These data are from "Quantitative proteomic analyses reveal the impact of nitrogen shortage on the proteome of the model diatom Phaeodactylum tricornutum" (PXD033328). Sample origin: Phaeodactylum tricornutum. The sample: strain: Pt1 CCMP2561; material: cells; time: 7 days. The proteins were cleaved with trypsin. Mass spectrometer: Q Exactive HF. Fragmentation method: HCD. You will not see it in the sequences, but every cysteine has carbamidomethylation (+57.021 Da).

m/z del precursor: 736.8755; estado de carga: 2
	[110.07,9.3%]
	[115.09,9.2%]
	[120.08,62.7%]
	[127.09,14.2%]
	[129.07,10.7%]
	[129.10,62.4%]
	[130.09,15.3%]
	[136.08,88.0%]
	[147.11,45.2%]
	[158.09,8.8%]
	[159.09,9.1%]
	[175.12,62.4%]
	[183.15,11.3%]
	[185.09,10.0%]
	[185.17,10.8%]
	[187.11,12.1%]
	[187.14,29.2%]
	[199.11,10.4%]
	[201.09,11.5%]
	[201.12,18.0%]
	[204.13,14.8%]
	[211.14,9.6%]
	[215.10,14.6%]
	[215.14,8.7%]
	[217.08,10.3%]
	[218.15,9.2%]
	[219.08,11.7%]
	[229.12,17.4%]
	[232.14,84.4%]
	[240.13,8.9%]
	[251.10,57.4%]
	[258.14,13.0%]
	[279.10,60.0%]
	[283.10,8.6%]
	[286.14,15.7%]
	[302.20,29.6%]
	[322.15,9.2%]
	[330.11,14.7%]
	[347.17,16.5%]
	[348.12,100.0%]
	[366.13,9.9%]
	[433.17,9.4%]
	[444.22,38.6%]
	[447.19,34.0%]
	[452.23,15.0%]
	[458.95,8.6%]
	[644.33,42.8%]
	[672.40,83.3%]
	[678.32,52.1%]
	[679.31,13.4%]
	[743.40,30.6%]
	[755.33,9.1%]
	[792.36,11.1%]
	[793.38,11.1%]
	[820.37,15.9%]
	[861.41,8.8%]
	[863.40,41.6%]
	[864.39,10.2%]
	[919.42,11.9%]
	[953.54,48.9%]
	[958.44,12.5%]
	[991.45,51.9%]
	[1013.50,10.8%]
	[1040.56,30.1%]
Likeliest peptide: VDAM(ox)SPIVVTPDGR (99%)
Molecular formula: C62H105N17O22S | Monoisotopic mass: 1471.7341 Da | Precursor error: +1.6 ppm | Explained intensity: 26% | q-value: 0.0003 | Protein: Plant heme peroxidase family profile domain-containing protein (PHATR_13244, B5Y3E9) | Observed mass: 1471.736 Da | Order not shown by the fragments: V1-D2, P6-I7, V9-T10
Fragment ions: 158.09 -> y1-17 | 175.12 -> y1 | 187.11 -> a2 | 215.10 -> b2 | 232.14 -> y2 | 258.14 -> a3 | 286.14 -> b3 | 347.17 -> y3 | 433.17 -> b4 | 444.22 -> y4 | 644.33 -> y6 | 743.40 -> y7 | 953.54 -> y9 | 1040.56 -> y10